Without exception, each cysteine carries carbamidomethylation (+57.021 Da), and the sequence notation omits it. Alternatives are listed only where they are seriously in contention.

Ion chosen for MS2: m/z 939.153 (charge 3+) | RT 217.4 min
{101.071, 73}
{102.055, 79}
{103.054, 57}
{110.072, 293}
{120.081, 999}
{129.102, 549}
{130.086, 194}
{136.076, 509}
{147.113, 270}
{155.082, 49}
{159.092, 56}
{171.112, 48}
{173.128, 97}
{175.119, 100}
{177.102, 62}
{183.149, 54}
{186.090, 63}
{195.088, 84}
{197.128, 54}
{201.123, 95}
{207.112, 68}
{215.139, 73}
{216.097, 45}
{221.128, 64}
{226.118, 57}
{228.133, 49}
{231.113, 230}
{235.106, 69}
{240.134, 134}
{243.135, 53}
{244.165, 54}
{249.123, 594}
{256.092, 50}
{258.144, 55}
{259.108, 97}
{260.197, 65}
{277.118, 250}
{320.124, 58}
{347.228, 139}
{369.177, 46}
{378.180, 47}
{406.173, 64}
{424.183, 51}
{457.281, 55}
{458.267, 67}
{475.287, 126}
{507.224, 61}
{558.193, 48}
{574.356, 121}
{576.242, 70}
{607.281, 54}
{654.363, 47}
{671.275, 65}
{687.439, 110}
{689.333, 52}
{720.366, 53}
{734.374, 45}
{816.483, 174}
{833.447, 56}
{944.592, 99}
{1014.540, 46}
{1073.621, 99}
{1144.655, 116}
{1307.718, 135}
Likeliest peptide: EFFTSIGHM[Oxidation]TDLIYAEKELVQSLK - 90%
Molecular formula: C128H199N29O40S
Theoretical neutral mass: 2814.4150 Da
Protein: Prolyl 4-hydroxylase subunit alpha-2 (P4HA2, O15460)
Species: Homo sapiens
Precursor neutral mass: 2814.437 Da
Annotated peaks: 147.11 = y1; 260.20 = y2; 347.23 = y3; 475.29 = y4; 574.36 = y5; 687.44 = y6; 816.48 = y7; 1073.62 = y9; 1144.66 = y10; 1307.72 = y11; 654.36 = y11++; 277.12 = b2; 424.18 = b3; 129.10 = y1-H2O; 130.09 = y1-NH3; 457.28 = y4-H2O; 259.11 = b2-H2O; 406.17 = b3-H2O; 507.22 = b4-H2O; 102.06 = a1; 249.12 = a2; 171.11 = internal IG; 173.13 = internal SI-CO; 195.09 = internal GH; 201.12 = internal SI; 207.11 = internal YA-CO; 215.14 = internal EL-CO; 216.10 = internal QS; 228.13 = internal VQ; 235.11 = internal YA; 240.13 = internal EK-H2O; 243.14 = internal EL; 258.14 = internal EK; 101.07 = imm(Q); 110.07 = imm(H); 120.08 = imm(F); 136.08 = imm(Y)

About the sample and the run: Sample origin: Homo sapiens. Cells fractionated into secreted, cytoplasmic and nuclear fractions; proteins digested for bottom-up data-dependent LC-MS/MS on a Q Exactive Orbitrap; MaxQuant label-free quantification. Sample details: material: primary fibroblasts; treatment: untreated control; extract: cytoplasmic fraction; method: LC-MS/MS data-dependent, Q Exactive, label-free. Fragmentation: HCD.